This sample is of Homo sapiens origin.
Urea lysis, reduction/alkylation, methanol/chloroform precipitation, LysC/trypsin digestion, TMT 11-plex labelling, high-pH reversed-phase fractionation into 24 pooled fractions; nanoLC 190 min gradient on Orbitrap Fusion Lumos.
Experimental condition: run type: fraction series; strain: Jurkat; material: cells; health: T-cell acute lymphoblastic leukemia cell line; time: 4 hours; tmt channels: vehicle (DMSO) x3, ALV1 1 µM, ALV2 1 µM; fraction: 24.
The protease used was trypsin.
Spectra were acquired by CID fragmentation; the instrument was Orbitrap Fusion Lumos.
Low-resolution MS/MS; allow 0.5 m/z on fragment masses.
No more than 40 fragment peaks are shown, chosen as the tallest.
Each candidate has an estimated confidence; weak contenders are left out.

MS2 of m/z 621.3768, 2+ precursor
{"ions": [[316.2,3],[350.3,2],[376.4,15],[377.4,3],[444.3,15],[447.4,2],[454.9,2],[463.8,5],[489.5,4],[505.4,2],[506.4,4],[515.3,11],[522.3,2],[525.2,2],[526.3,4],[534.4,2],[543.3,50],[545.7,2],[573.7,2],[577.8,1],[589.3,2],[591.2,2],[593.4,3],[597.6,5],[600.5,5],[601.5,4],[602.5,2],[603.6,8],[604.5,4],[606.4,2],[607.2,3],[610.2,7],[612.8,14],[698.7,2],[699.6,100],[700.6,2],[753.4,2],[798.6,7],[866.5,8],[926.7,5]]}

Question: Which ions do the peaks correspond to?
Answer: 699.6 is y4; 543.3 is b4; 444.3 is b3; 376.4 is y1; 612.8 is precursor-18(2+); 515.3 is a4; 866.5 is b7; 798.6 is y5; 926.7 is y6; 489.5 is y2; 526.3 is b4-17; 316.2 is b2; 377.4 is y1+i; 602.5 is y3; 753.4 is b6; 700.6 is y4+i

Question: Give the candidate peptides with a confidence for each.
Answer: WEQVPLIK(+229.16), 99%

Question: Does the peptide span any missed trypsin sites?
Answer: No missed sites.

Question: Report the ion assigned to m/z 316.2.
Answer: The ion b2 gives the peak at m/z 316.2; it corresponds to the first 2 residues (WE), charge 1+.

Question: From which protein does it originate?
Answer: Thymidylate kinase (DTYMK, P23919), residues 77 to 84.